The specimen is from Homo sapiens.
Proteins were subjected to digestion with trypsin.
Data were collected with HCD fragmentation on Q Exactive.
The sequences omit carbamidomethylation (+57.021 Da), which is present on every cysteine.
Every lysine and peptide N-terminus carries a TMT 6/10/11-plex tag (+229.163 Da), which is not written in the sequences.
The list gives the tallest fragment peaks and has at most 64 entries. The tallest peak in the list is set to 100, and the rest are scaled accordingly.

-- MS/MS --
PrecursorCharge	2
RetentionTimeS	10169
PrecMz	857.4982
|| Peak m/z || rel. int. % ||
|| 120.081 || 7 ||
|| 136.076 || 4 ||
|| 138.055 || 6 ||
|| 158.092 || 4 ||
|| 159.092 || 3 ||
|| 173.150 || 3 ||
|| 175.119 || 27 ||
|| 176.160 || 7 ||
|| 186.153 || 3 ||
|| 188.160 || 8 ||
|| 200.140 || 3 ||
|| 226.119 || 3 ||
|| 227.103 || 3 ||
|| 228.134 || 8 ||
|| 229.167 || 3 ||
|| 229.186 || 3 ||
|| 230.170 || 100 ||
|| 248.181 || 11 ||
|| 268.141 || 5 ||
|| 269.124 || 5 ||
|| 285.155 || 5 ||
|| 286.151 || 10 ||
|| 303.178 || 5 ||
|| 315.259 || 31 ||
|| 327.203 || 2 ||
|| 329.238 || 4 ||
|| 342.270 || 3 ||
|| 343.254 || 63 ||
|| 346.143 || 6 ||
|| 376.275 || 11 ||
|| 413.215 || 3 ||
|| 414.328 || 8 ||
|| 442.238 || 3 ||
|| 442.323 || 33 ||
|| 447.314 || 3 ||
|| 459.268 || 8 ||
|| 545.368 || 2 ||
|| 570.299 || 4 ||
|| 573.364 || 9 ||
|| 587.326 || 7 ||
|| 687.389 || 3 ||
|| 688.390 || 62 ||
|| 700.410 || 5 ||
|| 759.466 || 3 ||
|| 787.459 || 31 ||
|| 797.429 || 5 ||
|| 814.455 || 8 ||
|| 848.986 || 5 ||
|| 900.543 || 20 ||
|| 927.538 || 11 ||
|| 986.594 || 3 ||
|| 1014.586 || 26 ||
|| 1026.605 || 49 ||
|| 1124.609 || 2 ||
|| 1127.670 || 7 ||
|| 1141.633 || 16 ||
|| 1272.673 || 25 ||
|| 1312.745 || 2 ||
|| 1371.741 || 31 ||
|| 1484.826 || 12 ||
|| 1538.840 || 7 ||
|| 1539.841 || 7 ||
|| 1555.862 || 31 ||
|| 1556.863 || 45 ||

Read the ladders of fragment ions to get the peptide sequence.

The neutral mass of the precursor (m/z 857.4982, 2+) is 1712.982 Da.

y-ion series, C-terminus onward, starting at 19.018 (water plus a proton):
y1 175.119: +156.101 = R
y2 303.178: +128.059 = Q
y(n) 459.268: +156.090 = a gap consistent with R, or G + V
y(n) 587.326: +128.058 = Q
y(n) 700.410: +113.084 = L/I
y(n) 814.455: +114.045 = N
y(n) 927.538: +113.083 = L/I
y(n) 1026.605: +99.067 = V
y(n) 1141.633: +115.028 = D
y(n) 1272.673: +131.040 = M
y(n) 1371.741: +99.068 = V
From: last y ion; to: whole peptide (MH+); difference: 342.25 = L/I with the terminal +229.16

The b series goes from the N-terminus, and its starting value is a proton (1.007):
b1 343.254: +342.247 = L/I with the terminal +229.16
b2 442.323: +99.069 = V
b3 573.364: +131.041 = M
b4 688.390: +115.026 = D
b5 787.459: +99.069 = V
b6 900.543: +113.084 = L/I
b7 1014.586: +114.043 = N
b8 1127.670: +113.084 = L/I
b10 1312.745: +185.075 = a gap consistent with A + N, or G + Q
Remainder from the last b ion to MH+ minus water: 383.23 = residues left unassigned

Joining the ladders at b 1312.745 and y 459.268: 57.02 = G
Joining the ladders at b 1312.745 and y 303.178: 99.07 = V

The sequence assigned to this spectrum is LVMDVLNIQGVQR, and its computed mass is 1712.981 Da. These steps cannot tell L from I.

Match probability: 0.99
Annotation: 158.092 [y1-NH3], 175.119 [y1], 200.140 [int LN-CO], 228.134 [int LN], 230.170 [intact tag], 285.155 [int QGV], 286.151 [y2-NH3], 303.178 [y2], 315.259 [a1], 327.203 [int VLN], 343.254 [b1], 346.143 [int VMD], 413.215 [int NIQG], 414.328 [a2], 442.238 [y4-NH3], 442.323 [b2], 459.268 [y4], 545.368 [a3], 570.299 [y5-NH3], 573.364 [b3], 587.326 [y5], 688.390 [b4], 700.410 [y6], 759.466 [a5], 787.459 [b5], 797.429 [y7-NH3], 814.455 [y7], 848.986 [p-NH3++], 900.543 [b6], 927.538 [y8], 986.594 [a7], 1014.586 [b7], 1026.605 [y9], 1124.609 [y10-NH3], 1127.670 [b8], 1141.633 [y10], 1272.673 [y11], 1312.745 [b10], 1371.741 [y12]